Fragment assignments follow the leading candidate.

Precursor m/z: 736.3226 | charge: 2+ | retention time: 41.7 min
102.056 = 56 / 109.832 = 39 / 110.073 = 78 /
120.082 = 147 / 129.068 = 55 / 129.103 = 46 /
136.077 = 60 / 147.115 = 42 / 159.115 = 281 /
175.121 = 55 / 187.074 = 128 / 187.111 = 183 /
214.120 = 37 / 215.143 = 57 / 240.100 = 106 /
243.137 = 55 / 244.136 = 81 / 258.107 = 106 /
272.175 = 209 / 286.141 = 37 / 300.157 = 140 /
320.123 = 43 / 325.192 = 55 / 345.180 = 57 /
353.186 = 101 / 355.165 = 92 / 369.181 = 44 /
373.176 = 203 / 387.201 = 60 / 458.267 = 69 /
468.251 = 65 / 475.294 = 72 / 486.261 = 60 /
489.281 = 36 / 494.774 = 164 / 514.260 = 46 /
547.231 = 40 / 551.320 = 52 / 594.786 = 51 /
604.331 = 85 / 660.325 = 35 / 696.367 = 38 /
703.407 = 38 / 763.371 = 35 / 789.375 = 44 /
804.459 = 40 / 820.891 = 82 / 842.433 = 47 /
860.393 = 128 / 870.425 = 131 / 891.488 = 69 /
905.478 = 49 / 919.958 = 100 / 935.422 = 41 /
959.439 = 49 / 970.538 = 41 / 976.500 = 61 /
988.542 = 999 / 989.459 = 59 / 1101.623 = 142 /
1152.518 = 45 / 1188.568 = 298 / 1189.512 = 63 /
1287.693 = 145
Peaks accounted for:
175.121: y1 +R
387.201: y3 +PD
547.231: y4 +C[Carbamidomethyl]
660.325: y5 +L
789.375: y6 +E
860.393: y7 +A
989.459: y8 +E
1152.518: y9 +Y
320.123: b3 +DGF
102.056: imm. E
120.082: imm. F
136.077: imm. Y
Plausible peptides:
#1 DGFYEAELC[Carbamidomethyl]PDR (good, 90%)
PTMs: carbamidomethylation on C9; Chemical formula: C63H90N16O23S; Calculated monoisotopic mass: 1470.6085 Da; Precursor mass error: +15.0 ppm; Explained intensity: 13%; Bonds covered: 8 of 11; Taxon: Homo sapiens; Stretches of unproven order: D1-F3, P10-D11

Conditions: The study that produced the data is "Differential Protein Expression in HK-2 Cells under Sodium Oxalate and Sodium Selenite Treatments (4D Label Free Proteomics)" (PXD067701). Biological source: Homo sapiens. Conditions of this sample: strain: HK-2; material: cells. Digestion of the proteins employed trypsin. Data were collected with HCD fragmentation on Q Exactive.